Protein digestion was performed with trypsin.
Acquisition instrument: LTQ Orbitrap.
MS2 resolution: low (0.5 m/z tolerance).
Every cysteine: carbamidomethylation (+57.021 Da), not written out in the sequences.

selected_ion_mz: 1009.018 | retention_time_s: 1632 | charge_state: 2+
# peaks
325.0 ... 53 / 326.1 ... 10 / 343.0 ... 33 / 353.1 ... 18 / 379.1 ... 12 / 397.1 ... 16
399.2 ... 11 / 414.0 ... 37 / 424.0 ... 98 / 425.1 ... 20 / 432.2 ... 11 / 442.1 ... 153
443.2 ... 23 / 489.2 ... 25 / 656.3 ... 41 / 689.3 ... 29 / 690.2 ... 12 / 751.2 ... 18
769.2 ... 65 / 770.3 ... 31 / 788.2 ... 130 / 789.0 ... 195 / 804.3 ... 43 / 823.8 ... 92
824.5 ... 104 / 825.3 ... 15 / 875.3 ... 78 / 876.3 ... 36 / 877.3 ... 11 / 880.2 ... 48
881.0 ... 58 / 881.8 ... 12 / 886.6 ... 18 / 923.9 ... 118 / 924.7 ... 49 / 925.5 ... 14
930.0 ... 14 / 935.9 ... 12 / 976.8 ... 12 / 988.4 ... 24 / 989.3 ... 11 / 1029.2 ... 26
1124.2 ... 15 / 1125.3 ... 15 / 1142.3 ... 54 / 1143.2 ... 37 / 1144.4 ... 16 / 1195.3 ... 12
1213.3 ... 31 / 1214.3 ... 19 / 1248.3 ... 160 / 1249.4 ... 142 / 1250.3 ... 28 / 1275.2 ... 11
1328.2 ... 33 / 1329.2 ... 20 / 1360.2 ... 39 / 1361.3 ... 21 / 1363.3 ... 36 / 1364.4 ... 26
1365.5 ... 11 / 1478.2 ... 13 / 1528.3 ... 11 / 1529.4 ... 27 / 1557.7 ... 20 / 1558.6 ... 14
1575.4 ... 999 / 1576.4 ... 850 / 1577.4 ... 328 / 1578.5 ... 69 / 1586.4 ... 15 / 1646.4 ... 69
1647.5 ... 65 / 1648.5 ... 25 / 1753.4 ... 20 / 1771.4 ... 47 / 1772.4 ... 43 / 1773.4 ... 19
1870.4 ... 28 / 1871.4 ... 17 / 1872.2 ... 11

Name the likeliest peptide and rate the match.
AVSLAPDDPYIADSLGWVK (99%)

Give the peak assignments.
489.2 -> y4, 689.3 -> y6 +SL, 804.3 -> y7 +D, 875.3 -> y8 +A, 988.4 -> y9 +I, 1248.3 -> y11 +PY, 1363.3 -> y12 +D, 1575.4 -> y14 +PD, 788.2 -> y14^2, 1646.4 -> y15 +A, 823.8 -> y15^2, 880.2 -> y16^2 +L, 923.9 -> y17^2 +S, 442.1 -> b5, 769.2 -> b8 +PDD, 1029.2 -> b10 +PY, 1142.3 -> b11 +I, 1213.3 -> b12 +A, 1328.2 -> b13 +D, 1771.4 -> b17, 424.0 -> b5-H2O, 343.0 -> a4, 425.1 -> b5-H2O iso1, 443.2 -> b5 iso1, 690.2 -> y6 iso1, 770.3 -> b8 iso1, 876.3 -> y8 iso1, 989.3 -> y9 iso1, 1143.2 -> b11 iso1, 1214.3 -> b12 iso1, 1249.4 -> y11 iso1, 1329.2 -> b13 iso1, 1364.4 -> y12 iso1, 1576.4 -> y14 iso1, 1647.5 -> y15 iso1, 1772.4 -> b17 iso1

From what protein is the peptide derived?
Tetratricopeptide repeat protein (DEE74_20275, A0A9Q2C3G8, Ralstonia pickettii), residues 549 to 567 (shared; other genes: 3).

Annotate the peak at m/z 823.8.
The peak at m/z 823.8 is assigned to y15^2, which represents the last 15 residues (APDDPYIADSLGWVK), charge 2+.

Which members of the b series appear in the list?
b5, b8, b10, b11, b12, b13 and b17.